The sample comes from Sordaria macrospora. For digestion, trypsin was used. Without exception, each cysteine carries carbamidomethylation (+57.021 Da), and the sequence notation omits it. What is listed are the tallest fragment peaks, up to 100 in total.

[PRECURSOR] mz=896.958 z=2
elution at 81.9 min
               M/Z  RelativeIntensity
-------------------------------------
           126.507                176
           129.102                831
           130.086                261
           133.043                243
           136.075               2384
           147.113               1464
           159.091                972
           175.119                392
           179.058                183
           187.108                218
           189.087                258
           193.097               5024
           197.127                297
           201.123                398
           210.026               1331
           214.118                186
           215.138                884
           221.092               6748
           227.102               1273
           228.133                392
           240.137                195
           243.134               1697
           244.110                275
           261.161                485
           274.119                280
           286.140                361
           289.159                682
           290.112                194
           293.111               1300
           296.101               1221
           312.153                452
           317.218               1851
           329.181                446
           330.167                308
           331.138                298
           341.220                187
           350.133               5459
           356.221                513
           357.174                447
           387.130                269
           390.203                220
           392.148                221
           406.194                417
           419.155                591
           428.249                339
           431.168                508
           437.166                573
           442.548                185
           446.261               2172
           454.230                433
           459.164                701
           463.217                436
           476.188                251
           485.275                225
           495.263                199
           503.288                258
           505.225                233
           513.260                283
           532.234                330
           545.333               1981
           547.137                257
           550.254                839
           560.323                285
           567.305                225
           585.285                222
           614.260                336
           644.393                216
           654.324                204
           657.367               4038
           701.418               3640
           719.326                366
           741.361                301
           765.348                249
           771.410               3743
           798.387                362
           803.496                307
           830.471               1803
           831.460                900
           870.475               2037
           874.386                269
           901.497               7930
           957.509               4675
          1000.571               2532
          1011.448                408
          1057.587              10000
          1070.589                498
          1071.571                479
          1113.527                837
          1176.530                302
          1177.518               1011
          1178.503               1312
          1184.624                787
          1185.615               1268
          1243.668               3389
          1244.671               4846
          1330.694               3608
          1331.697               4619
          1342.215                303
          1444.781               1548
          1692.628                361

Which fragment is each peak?
y11 1057.587
y9 901.497
b2 221.092
b3 350.133
a2 193.097
y12 isotope 1244.671
y13 isotope 1331.697
y7 701.418
y13 1330.694
y12 1243.668
y10 1000.571
immonium Y 136.075
y4 446.261
y5 545.333
y3 317.218
y8 830.471
internal-EL 243.134
y1 147.113
internal-YE 293.111
immonium W 159.091
internal-EL-CO 215.138
b5 550.254
y1-H2O 129.102
internal-ELS-H2O 312.153
internal-GVAE 357.174
b4 463.217
internal-YEL 406.194
internal-LS 201.123
internal-GVA 228.133
internal-EGV 286.140
y4-H2O 428.249
b5-H2O 532.234
internal-ELS 330.167
internal-SWG 331.138
internal-SW 274.119
internal-WG 244.110
y1-NH3 130.086
y6 644.393

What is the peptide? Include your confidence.
#1 GYELSWGVAEGVVEGIK	high

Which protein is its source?
FAD dependent oxidoreductase domain-containing protein (SMACR_02862, A0A8S8ZS38), residues 361 to 377.